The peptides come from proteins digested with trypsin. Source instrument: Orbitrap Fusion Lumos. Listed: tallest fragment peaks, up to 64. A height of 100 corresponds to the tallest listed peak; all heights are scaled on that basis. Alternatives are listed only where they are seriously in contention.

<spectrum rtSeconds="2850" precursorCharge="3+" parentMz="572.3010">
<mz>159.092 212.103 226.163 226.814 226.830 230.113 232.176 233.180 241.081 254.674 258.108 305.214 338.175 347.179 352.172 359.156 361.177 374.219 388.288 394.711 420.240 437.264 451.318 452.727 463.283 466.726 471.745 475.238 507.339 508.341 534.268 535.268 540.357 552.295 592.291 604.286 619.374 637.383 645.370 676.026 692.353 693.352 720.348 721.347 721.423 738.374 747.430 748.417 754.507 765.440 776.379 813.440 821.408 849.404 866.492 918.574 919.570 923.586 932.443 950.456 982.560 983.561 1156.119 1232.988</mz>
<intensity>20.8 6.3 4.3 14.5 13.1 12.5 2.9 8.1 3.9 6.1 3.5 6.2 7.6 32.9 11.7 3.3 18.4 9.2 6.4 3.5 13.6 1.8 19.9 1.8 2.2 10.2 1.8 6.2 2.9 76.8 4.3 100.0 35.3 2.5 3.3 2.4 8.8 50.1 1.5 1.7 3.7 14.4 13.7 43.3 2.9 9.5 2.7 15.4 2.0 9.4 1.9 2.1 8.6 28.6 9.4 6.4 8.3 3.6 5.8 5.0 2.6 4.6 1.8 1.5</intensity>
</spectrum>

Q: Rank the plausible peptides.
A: (tmtpro)-DDWQTQEGK(tmtpro) - 99%

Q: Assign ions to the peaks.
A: 159.09 = imm W, 212.10 = int QT-H2O, 226.16 = y1^2+, 230.11 = int QT, 254.67 = y2^2+, 258.11 = int QE, 305.21 = whole tag, 359.16 = int TQE, 374.22 = y4-H2O^2+, 420.24 = b1, 451.32 = y1, 508.34 = y2, 535.27 = b2, 619.37 = y3-H2O, 637.38 = y3, 693.35 = a3, 721.35 = b3, 747.43 = y4-H2O, 748.42 = y4-NH3, 765.44 = y4, 821.41 = a4, 849.40 = b4, 866.49 = y5, 932.44 = b5-H2O, 950.46 = b5

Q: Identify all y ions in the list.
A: y1, y2, y3, y4 and y5.